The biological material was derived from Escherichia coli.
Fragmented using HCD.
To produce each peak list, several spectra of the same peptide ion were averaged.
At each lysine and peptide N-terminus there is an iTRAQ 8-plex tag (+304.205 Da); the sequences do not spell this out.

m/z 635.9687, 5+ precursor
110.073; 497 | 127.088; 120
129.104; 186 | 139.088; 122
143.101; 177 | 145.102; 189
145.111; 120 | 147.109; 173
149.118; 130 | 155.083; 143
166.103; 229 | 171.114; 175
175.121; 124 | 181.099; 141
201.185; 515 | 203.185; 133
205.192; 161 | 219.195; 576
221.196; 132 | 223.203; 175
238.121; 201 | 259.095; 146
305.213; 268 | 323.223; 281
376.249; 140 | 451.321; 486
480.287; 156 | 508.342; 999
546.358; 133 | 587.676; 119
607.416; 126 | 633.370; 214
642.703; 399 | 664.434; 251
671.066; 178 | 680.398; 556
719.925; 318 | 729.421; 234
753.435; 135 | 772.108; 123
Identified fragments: [(508.342, "y2"), (680.398, "b14^3+"), (110.073, "imm H"), (451.321, "y1"), (642.703, "b13^3+"), (719.925, "b8^2+"), (305.213, "cleaved tag"), (664.434, "y4"), (729.421, "b15^3+"), (171.114, "int GL"), (480.287, "b8^3+"), (155.083, "int GP"), (376.249, "b1"), (546.358, "b3"), (607.416, "y3"), (772.108, "b17^3+"), (127.088, "int GP-CO")]
Rank 1: AGLGHEHKPVGSFLFAGPTGVGK, probability 0.99
PTMs: only the fixed ones; Intensity explained: 53%; Backbone bonds with an ion: 11 of 22